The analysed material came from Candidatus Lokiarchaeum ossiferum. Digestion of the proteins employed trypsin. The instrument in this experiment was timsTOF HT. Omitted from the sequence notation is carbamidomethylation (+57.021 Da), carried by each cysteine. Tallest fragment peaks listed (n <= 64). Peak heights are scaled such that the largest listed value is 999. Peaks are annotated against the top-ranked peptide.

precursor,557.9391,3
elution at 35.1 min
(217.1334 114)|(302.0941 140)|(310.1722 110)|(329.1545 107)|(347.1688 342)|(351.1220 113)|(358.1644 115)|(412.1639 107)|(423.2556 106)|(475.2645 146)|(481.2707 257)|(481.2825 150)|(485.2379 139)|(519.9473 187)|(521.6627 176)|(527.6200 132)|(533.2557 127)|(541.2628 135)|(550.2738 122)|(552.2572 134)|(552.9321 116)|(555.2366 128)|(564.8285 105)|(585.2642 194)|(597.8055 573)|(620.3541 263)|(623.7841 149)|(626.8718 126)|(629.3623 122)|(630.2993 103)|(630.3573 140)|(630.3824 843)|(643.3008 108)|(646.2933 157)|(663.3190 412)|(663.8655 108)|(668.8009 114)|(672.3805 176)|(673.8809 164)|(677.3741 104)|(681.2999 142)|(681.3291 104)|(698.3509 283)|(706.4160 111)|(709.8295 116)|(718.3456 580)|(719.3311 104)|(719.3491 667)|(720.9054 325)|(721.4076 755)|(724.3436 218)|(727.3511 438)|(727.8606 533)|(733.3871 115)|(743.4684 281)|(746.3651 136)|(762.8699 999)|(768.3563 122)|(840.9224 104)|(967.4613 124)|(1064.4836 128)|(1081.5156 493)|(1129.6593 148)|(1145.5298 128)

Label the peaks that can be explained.
310.1722 (y2 +YK) | 423.2556 (y3 +L) | 724.3436 (y6 +GDE) | 967.4613 (y8 +DK) | 1081.5156 (y9 +N) | 541.2628 (y9²⁺) | 597.8055 (y10²⁺ +I) | 663.3190 (y11²⁺ +M) | 727.3511 (y12²⁺ +Q) | 485.2379 (y12³⁺) | 762.8699 (y13²⁺ +A) | 347.1688 (b3 +FAQ) | 1064.4836 (y9-NH3) | 718.3456 (y12-H2O²⁺) | 329.1545 (b3-H2O) | 552.2572 (parent-NH3³⁺) | 302.0941 (int. GDE)

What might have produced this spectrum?
FAQMINDKGDELYK, probability 99%